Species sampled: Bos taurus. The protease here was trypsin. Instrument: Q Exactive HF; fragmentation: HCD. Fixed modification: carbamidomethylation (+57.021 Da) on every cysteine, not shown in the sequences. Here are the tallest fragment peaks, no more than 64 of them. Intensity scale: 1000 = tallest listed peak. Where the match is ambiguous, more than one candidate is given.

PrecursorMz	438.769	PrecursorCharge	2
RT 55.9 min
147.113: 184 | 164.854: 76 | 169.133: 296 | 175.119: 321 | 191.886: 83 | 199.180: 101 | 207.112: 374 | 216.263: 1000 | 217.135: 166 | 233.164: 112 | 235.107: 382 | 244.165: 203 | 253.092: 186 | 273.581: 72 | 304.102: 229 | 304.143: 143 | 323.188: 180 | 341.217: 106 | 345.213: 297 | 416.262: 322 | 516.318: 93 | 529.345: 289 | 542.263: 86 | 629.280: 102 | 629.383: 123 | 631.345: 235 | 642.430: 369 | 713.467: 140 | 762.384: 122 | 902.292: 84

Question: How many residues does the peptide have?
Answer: 8 residues long.

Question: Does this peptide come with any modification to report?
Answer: No modifications to list.

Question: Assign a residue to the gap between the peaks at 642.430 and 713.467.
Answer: Gap: 71.037 | Match: alanine (A) | Residue mass: 71.037

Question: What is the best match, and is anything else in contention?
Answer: YALIGALR 99%

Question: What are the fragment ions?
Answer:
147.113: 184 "?" | 164.854: 76 "?" | 169.133: 296 "?" | 175.119: 321 "y_1+" | 191.886: 83 "?" | 199.180: 101 "?" | 207.112: 374 "a_2+" | 216.263: 1000 "?" | 217.135: 166 "?" | 233.164: 112 "?" | 235.107: 382 "b_2+" | 244.165: 203 "?" | 253.092: 186 "?" | 273.581: 72 "?" | 304.102: 229 "?" | 304.143: 143 "?" | 323.188: 180 "?" | 341.217: 106 "?" | 345.213: 297 "?" | 416.262: 322 "y_4+" | 516.318: 93 "?" | 529.345: 289 "y_5+" | 542.263: 86 "?" | 629.280: 102 "?" | 629.383: 123 "?" | 631.345: 235 "?" | 642.430: 369 "y_6+" | 713.467: 140 "y_7+" | 762.384: 122 "?" | 902.292: 84 "?"

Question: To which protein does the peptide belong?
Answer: NADH-ubiquinone oxidoreductase chain 1 (MT-ND1, P03887), residues 127 to 134; the same sequence is also encoded elsewhere (other genes: 1).

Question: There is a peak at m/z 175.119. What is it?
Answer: The ion y_1+ accounts for m/z 175.119: the last residue (R), charge 1+.

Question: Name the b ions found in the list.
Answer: b2.

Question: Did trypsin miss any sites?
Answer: Missed sites: 0.